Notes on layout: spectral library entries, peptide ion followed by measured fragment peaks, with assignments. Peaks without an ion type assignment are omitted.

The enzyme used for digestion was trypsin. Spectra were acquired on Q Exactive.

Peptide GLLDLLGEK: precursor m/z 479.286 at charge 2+
102.055 3 immonium E
129.103 13 y1-H2O
130.087 8 y1-NH3
143.118 100 a2
147.113 18 y1
159.076 2 int(GE-CO)
171.113 18 b2
187.072 2 int(GE)
199.181 7 int(LL-CO)
201.124 11 int(LD-CO)
227.177 3 int(LL)
229.119 18 int(LD)
258.145 8 y2-H2O
276.156 6 y2
284.198 4 b3
300.156 4 int(LGE)
315.166 2 y3-H2O
333.177 39 y3
342.203 16 int(LLD)
381.214 1 b4-H2O
399.224 6 b4
446.262 22 y4
559.346 24 y5
656.366 1 y6-H2O
674.374 38 y6
787.460 41 y7
Posterior probability: 99%

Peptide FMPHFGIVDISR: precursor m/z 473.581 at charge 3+
110.072 42 immonium H
120.081 100 immonium F
175.119 16 y1
201.124 7 int(IS)
207.124 10 int(PH-CO)
235.119 56 int(PH)
245.124 7 y2-NH3
251.122 27 a2
257.140 6 int(HF-CO)
262.150 7 y2
285.134 7 int(HF)
375.236 30 y3
439.211 3 int(PHFG)
490.262 25 y4
589.330 11 y5
759.438 33 y7
906.511 43 y8
1043.556 9 y9
Posterior probability: 99%

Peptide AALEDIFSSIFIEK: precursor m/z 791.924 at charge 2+
115.087 36 a2
120.081 60 immonium F
129.102 20 y1-H2O
130.086 16 y1-NH3
143.082 56 b2
147.113 27 y1
157.134 24 int(AL-CO)
185.128 27 int(AL)
201.124 22 int(SI)
215.139 46 int(LE-CO)
229.118 19 int(DI)
233.165 28 int(IF-CO)
243.134 64 int(LE)
245.077 27 int(ED)
256.167 45 b3
258.145 47 y2-H2O
261.161 38 int(IF)
270.145 15 int(SSI-H2O)
276.156 53 y2
288.155 11 int(SSI)
340.150 10 int(LED-H2O)
348.190 16 int(IFS)
358.162 100 int(LED)
376.189 11 int(DIF)
389.240 44 y3
429.198 10 int(ALED)
435.224 42 int(IFSS)
500.235 30 b5
536.308 69 y4
649.393 9 y5
823.458 69 y7
970.522 69 y8
1083.613 10 y9
1327.666 25 y11
Posterior probability: 99%